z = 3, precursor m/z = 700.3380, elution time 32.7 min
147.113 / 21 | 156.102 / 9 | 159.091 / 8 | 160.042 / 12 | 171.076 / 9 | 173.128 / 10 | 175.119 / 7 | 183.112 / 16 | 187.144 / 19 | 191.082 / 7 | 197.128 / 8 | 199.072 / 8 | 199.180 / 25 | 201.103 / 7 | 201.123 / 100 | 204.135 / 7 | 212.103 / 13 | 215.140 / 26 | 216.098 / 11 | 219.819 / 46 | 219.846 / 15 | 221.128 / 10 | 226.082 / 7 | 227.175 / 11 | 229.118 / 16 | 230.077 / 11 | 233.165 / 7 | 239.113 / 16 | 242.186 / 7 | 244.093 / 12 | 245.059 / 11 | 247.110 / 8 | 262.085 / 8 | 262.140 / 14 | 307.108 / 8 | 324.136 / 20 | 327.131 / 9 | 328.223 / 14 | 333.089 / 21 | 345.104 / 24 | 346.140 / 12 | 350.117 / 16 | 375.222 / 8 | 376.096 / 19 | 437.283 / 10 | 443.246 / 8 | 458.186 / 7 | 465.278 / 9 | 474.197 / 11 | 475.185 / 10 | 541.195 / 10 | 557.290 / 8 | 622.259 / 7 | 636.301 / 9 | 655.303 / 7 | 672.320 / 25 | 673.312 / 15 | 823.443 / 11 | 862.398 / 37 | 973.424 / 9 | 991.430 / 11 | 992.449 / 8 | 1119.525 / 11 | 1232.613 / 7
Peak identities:
147.11 → y1 +K
262.14 → y2 +D
375.22 → y3 +I
636.30 → y5 +TC(cam)
862.40 → y7 +PE
991.43 → y8 +E
1119.53 → y9 +K
1232.61 → y10 +I
229.12 → b2 +DL
973.42 → y8-H2O
201.12 → a2
Top hit: DLQDTFFIKEPETC(cam)IDK 99%
Modifications: carbamidomethylation on C14
Theoretical neutral mass: 2097.9929 Da
Precursor error: -0.3 ppm
Intensity explained: 27%
Bond coverage: 9 of 16
Protein's organism: Plasmodium falciparum
Measured neutral mass: 2097.992 Da
Stretches of unproven order: D1-L2, Q3-F7, P11-E12, T13-C14

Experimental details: The sample analysed here came from Plasmodium falciparum 3D7. Parasite lysates (NP-40) immunoprecipitated with Myc-Trap beads; eluates stacked on SDS-PAGE, in-gel trypsin digestion; LC-MS/MS on Q Exactive HF with HCD fragmentation. Sample details: genotype: episomal PfRbx1-myc expression; treatment: Myc-Trap immunoprecipitation; extract: anti-Myc immunoprecipitate eluate. Protease: trypsin. Acquisition details: instrument Q Exactive HF, fragmentation HCD.